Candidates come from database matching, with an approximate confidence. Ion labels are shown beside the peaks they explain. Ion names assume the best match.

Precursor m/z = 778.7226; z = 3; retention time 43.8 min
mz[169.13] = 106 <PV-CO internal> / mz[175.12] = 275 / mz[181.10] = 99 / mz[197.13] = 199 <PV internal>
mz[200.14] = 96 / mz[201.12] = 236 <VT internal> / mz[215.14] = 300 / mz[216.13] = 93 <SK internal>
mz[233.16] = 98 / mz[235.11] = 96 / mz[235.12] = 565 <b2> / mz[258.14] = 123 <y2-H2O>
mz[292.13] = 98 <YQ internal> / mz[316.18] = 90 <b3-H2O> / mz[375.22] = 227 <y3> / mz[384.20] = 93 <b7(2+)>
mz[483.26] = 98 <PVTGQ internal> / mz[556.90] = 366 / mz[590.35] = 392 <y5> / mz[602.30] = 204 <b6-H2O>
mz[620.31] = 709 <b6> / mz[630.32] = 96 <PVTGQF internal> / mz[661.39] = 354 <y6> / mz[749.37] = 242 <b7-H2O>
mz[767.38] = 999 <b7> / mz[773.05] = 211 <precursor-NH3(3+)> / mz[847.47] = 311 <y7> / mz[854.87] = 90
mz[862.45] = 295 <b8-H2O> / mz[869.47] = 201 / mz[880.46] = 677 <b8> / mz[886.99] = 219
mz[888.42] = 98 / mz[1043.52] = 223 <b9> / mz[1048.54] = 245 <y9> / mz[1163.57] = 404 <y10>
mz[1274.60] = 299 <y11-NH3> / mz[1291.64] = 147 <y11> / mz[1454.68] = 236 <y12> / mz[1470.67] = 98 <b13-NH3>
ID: HPVTGQFLYQDSNWASKVEK, probability 99%
Modified residues: none | Matched intensity: 81% | Backbone bonds with an ion: 11 of 19 | Source protein: Transferrin receptor protein 1 (TFRC, P02786) | Position in protein: 515-534 | Neutral mass: 2333.146 Da

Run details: Taxonomy: Homo sapiens. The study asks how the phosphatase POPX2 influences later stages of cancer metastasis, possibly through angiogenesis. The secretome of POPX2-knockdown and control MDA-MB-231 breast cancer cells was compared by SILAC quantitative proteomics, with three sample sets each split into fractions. Experimental condition: strain: MDA-MB-231; material: conditioned medium (secretome); method: SILAC, Q Exactive. For digestion, trypsin was used. Fragmentation = HCD.